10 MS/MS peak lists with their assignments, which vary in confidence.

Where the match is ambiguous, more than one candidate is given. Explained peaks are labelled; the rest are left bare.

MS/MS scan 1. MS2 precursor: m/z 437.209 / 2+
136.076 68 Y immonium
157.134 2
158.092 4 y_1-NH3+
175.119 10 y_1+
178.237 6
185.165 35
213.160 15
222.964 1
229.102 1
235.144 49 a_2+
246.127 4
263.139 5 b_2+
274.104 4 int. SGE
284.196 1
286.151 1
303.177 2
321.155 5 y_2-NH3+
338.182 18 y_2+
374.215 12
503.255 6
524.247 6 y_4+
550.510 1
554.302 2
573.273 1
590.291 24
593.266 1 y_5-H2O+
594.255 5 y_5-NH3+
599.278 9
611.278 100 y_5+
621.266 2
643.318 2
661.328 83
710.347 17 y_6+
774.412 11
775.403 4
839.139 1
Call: YVSGEYR (high)
Matched intensity: 56%
Order not fixed by the main ion series: G4-E5

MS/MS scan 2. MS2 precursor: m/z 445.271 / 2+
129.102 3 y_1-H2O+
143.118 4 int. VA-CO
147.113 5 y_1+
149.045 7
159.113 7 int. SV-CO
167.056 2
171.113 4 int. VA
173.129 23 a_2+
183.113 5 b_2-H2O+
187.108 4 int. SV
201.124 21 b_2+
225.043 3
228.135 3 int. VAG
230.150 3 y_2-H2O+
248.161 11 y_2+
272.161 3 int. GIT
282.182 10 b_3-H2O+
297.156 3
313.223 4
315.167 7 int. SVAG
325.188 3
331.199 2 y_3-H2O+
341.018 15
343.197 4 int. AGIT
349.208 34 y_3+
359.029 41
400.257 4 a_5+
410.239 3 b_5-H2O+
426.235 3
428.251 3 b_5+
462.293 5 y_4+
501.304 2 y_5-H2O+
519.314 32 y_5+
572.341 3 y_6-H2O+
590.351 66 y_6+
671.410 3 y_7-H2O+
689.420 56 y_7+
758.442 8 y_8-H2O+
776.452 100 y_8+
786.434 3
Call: ISVAGITTK (very high)
Matched intensity: 84%
From protein: Aspartate aminotransferase (LOC113493187, A0A7E5VEX4)
Taxon: Trichoplusia ni
Order not fixed by the main ion series: none

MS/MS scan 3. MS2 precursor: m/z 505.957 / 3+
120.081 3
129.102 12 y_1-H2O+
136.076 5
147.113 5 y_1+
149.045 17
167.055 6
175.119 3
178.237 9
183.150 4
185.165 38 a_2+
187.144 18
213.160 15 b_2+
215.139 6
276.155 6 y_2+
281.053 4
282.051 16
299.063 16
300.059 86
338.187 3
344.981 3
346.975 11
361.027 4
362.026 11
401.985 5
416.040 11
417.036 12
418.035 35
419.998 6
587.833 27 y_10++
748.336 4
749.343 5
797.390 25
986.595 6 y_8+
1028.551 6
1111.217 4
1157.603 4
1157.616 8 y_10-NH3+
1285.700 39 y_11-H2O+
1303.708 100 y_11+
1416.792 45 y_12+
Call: VLEGMDVVRKIEK (high)
Matched intensity: 47%
From protein: Peptidyl-prolyl cis-trans isomerase (LOC113507560, A0A7E5X1C1)
Taxon: Trichoplusia ni
Order not fixed by the main ion series: G4-M5, D6-I11

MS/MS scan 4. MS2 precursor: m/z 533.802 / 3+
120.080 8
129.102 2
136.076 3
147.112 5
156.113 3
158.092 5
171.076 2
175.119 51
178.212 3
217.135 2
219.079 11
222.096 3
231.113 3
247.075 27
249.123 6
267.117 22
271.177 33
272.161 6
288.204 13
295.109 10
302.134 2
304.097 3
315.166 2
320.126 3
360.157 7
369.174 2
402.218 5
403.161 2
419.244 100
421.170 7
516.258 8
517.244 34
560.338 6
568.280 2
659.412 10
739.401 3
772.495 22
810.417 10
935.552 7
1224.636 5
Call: unidentified

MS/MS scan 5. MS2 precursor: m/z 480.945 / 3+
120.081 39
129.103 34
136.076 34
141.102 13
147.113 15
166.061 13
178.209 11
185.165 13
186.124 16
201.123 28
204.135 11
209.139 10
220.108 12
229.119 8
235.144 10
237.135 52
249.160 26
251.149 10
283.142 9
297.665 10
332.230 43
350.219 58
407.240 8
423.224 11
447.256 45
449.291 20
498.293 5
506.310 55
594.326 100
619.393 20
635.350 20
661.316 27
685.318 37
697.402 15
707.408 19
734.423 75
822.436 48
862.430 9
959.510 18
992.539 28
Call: none found

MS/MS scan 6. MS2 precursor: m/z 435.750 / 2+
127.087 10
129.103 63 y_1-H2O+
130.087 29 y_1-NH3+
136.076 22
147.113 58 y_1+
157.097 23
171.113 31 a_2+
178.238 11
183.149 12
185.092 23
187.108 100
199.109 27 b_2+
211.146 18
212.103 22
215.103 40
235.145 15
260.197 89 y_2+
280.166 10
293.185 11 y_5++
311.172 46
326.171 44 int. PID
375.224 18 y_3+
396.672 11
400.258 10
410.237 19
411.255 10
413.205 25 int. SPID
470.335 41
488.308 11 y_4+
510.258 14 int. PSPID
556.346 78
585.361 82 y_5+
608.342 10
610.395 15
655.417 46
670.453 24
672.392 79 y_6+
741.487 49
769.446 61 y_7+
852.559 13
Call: TPSPIDLK (very high)
Matched intensity: 49%
From protein: Microtubule-associated protein futsch-like (LOC113493773, A0A7E5VH64)
Taxon: Trichoplusia ni
Order not fixed by the main ion series: none

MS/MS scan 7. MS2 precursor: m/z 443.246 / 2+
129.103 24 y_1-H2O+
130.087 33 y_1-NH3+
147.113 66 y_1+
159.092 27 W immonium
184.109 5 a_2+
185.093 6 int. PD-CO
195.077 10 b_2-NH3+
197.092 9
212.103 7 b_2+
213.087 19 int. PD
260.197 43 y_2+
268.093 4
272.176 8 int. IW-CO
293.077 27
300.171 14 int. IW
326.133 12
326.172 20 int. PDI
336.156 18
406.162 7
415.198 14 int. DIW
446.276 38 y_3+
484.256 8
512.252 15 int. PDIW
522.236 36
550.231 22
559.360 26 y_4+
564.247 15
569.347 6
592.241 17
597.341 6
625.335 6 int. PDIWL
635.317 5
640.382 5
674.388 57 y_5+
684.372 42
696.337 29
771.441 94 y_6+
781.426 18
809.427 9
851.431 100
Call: NPDIWLK (very high)
Matched intensity: 57%
Order not fixed by the main ion series: none

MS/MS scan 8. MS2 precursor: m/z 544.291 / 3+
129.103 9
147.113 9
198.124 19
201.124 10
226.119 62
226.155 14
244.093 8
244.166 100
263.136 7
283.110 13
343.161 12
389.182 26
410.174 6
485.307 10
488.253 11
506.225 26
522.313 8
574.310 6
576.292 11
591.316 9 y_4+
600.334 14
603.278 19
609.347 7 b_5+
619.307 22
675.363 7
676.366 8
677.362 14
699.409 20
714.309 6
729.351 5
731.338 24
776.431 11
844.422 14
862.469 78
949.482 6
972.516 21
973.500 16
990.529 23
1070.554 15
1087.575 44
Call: KYFLGAMKTWVMR (low)

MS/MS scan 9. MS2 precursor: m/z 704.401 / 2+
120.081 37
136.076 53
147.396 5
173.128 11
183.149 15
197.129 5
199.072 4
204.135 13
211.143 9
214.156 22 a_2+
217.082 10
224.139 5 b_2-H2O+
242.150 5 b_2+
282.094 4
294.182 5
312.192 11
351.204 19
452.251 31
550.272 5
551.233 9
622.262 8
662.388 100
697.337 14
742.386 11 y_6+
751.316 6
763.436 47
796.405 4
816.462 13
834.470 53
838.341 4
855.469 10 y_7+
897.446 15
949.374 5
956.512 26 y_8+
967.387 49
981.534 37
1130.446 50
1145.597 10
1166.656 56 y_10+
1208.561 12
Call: QLPLTLENPINR (moderate)

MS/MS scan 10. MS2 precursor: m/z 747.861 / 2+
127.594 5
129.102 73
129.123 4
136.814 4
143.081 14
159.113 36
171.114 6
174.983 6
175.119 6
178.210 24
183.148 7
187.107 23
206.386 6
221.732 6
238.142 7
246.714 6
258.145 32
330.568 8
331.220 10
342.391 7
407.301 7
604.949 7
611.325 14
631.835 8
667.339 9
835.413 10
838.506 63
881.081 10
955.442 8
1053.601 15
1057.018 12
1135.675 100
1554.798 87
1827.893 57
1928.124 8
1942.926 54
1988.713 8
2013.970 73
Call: no confident match

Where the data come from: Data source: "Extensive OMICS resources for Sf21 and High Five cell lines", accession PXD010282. The study's record names Spodoptera frugiperda and Trichoplusia ni. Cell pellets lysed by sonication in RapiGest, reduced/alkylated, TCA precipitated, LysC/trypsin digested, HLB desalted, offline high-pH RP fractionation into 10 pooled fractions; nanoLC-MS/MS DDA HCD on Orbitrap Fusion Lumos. The sample was digested using trypsin. Fragment m/z values are singly charged equivalents where a charge could be assigned, and as recorded otherwise.